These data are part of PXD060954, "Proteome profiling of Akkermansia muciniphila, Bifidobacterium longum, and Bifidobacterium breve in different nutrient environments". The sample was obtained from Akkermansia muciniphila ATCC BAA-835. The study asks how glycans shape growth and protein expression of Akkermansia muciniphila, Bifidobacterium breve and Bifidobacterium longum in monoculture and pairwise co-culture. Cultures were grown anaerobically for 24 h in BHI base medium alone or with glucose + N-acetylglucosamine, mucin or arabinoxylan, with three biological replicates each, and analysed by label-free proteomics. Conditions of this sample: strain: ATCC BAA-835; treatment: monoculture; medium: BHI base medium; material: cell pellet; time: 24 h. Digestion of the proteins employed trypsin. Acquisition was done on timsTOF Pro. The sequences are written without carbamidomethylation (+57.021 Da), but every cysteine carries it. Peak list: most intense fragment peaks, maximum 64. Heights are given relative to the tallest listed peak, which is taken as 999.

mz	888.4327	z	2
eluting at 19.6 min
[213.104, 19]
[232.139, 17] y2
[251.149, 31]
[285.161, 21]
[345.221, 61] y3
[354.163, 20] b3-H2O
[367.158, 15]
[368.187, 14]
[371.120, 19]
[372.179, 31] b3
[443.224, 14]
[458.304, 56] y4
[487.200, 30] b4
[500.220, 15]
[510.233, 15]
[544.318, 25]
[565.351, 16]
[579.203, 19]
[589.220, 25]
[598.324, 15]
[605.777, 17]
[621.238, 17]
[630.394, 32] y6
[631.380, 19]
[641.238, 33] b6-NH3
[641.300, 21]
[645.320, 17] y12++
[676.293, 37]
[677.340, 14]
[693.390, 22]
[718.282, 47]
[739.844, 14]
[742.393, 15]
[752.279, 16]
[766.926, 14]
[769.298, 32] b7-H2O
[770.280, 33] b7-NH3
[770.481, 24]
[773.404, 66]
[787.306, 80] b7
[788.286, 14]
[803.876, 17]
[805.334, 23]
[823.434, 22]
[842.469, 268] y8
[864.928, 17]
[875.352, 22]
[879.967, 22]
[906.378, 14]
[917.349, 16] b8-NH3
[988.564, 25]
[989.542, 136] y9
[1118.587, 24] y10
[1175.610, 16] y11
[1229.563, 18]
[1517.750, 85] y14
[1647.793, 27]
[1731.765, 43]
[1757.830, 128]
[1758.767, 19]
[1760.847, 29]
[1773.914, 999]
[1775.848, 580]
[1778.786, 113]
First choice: EEIDNGEFPDTALLGR
Certainty: 90%
Theoretical neutral mass: 1774.8374 Da
Matched intensity: 26%
Protein match: NADH-quinone oxidoreductase subunit J (Amuc_1608, B2ULY4)
Position in protein: 187-202
Order taken from the database: P9-D10, T11-A12, G15-R16